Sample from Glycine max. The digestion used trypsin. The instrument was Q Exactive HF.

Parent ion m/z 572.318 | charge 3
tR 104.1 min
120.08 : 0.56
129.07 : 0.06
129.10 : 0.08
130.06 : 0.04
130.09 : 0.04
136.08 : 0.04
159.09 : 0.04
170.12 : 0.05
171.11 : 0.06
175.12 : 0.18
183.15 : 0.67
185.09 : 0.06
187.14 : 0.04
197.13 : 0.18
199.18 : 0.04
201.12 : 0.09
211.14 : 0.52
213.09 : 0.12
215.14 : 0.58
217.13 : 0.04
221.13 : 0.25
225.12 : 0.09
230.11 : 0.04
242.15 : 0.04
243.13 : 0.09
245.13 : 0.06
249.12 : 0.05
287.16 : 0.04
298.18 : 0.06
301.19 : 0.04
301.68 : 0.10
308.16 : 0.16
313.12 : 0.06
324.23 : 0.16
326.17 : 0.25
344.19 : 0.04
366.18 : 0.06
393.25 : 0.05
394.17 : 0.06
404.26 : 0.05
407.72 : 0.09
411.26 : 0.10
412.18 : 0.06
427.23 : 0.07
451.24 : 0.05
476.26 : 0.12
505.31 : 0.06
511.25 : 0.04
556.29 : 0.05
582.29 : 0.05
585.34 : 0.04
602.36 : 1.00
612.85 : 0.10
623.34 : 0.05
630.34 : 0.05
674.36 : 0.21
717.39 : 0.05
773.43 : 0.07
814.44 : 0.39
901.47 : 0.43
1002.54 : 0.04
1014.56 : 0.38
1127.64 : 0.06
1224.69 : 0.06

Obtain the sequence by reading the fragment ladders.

Precursor neutral mass is 1713.932 Da (m/z 572.318, charge state 3+).

Take water plus a proton (19.018) as the start and read the y series from the C-terminus:
y1 175.12: +156.10 = R
y3 404.26: +229.14 = tentatively K + T, order unknown
y4 505.31: +101.05 = T
y5 602.36: +97.05 = P
y6 717.39: +115.03 = D
y7 814.44: +97.05 = P
y8 901.47: +87.03 = S
y9 1014.56: +113.09 = L/I
y10 1127.64: +113.08 = L/I
y11 1224.69: +97.05 = P
Subtract the last y ion from the whole peptide (MH+): 490.25 = an unresolved gap

b ions, from the N-terminus, starting at a proton (1.007):
b2 243.13: +242.12 = tentatively E + L/I, or K + N, order unknown
b3 344.19: +101.06 = T

Joining the ladders at b 344.19 and y 1224.69: 147.07 = F

What the steps support is <242.12>TFPLLSPDPT<229.14>R; they leave the rest open. L is written for L/I.

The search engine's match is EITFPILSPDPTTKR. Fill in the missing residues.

242.12 Da is EI, whose residues add up to 242.127.
229.14 Da is TK, whose residues add up to 229.143.
Peptide mass: 1713.930 Da (calculated).

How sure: high, 99%
Identified fragments:
ion	m/z
immonium F	120.08
y1+	175.12
internal PI-CO	183.15
internal SP	185.09
internal LS	201.12
internal PI	211.14
internal PD	213.09
a2+	215.14
internal FP-CO	217.13
internal TF-CO	221.13
b2-H2O+	225.12
b2+	243.13
internal FP	245.13
internal TF	249.12
internal LSP	298.18
y5++	301.68
internal PIL	324.23
b3-H2O+	326.17
b3+	344.19
y3+	404.26
y7++	407.72
internal PILS	411.26
y8++	451.24
y4+	505.31
y5+	602.36
y11++	612.85
internal PILSPD	623.34
y6+	717.39
y7+	814.44
y8+	901.47
y9+	1014.56
y10+	1127.64
y11+	1224.69